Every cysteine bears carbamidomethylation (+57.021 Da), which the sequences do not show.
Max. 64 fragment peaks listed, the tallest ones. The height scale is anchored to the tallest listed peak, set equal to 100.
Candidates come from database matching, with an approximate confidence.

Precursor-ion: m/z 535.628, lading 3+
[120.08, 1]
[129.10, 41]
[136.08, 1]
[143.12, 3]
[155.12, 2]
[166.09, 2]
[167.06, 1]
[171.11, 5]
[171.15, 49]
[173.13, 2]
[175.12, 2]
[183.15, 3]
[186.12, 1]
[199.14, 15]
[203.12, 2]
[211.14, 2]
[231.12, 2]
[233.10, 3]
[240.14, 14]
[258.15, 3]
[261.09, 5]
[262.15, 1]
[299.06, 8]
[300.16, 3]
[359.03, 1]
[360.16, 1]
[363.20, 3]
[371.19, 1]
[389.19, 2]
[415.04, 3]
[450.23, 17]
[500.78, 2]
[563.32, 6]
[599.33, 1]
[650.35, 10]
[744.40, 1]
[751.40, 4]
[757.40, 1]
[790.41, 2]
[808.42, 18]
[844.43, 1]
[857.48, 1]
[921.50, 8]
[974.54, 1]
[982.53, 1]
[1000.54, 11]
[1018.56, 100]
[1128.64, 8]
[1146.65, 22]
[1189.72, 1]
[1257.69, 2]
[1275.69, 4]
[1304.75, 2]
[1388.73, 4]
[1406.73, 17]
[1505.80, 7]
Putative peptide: VVMEKPLGTSLSTSR
Est. probability: 0.99
PTMs: none
Matched peaks: y1+ 175.12 | y2+ 262.15 | y3+ 363.20 | y4+ 450.23 | y5+ 563.32 | y6+ 650.35 | y7+ 751.40 | y8+ 808.42 | y9+ 921.50 | y10+ 1018.56 | y11+ 1146.65 | y12+ 1275.69 | y13+ 1406.73 | y14+ 1505.80 | b2+ 199.14 | y8-H2O+ 790.41 | y10-H2O+ 1000.54 | y10-H2O++ 500.78 | y11-H2O+ 1128.64 | y12-H2O+ 1257.69 | y13-H2O+ 1388.73 | y14-H2O++ 744.40 | a2+ 171.15 | int. LG-CO 143.12 | int. LG 171.11 | int. PL-CO 183.15 | int. VM-CO 203.12 | int. PL 211.14 | int. VM 231.12 | int. ME-CO 233.10 | int. EK-H2O 240.14 | int. EK 258.15 | int. ME 261.09 | int. VME 360.16 | int. MEK 389.19

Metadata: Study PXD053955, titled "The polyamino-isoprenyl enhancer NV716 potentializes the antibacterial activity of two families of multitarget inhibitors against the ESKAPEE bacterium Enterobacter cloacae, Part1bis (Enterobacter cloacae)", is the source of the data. The biological source of the sample is Enterobacter cloacae. Conditions of this sample: strain: ATCC 23355; material: cell lysate; extract: streptavidin enrichment of click-labelled proteins. The digestion used trypsin. Recorded on Q Exactive Plus. Processing: isotope clusters collapsed and converted to charge 1; other peaks left as measured.